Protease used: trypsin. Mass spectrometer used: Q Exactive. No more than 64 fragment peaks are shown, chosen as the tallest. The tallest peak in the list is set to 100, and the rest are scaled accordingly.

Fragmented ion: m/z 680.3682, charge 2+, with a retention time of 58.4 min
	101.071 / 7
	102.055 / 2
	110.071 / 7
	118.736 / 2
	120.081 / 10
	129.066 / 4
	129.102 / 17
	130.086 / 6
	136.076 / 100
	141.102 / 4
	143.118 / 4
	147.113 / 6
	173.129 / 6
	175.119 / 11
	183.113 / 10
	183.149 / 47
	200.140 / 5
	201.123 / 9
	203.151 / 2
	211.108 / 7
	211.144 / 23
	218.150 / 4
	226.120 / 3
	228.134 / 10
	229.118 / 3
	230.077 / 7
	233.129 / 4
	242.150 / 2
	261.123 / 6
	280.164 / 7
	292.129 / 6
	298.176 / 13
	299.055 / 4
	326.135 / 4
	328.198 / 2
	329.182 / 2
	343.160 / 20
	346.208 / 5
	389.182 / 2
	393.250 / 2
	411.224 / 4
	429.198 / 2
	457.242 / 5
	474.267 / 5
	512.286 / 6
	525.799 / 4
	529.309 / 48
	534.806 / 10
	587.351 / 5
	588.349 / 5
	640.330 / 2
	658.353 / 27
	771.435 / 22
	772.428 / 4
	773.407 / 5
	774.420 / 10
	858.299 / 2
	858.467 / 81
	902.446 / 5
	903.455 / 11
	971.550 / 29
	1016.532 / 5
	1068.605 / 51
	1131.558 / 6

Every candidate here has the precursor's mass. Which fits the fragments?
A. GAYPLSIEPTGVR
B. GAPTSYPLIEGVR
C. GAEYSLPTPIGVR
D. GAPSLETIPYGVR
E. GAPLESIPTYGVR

A: GAYPLSIEPTGVR. Series b and y, matched ions: 11 for A, 3 for B, 2 for C, 3 for D and 3 for E.

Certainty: 99%
Fragment ions: 101.071: a2, 102.055: imm. E, 129.066: b2, 136.076: imm. Y, 173.129: internal LS-CO, 175.119: y1, 183.113: internal LS-H2O, 183.149: internal PL-CO, 201.123: internal LS, 211.144: internal PL, 233.129: internal YP-CO, 261.123: internal YP, 280.164: internal PLS-H2O, 292.129: b3, 298.176: internal PLS, 389.182: b4, 512.286: y5-NH3, 525.799: y10-H2O++, 529.309: y5, 534.806: y10++, 658.353: y6, 771.435: y7, 858.467: y8, 971.550: y9, 1068.605: y10
Probable second peptide in the scan: LNDLEDALQQAK (2+), giving 147.113: y1, 218.150: y2, 228.134: b2, 343.160: b3, 346.208: y3, 474.267: y4, 587.351: y5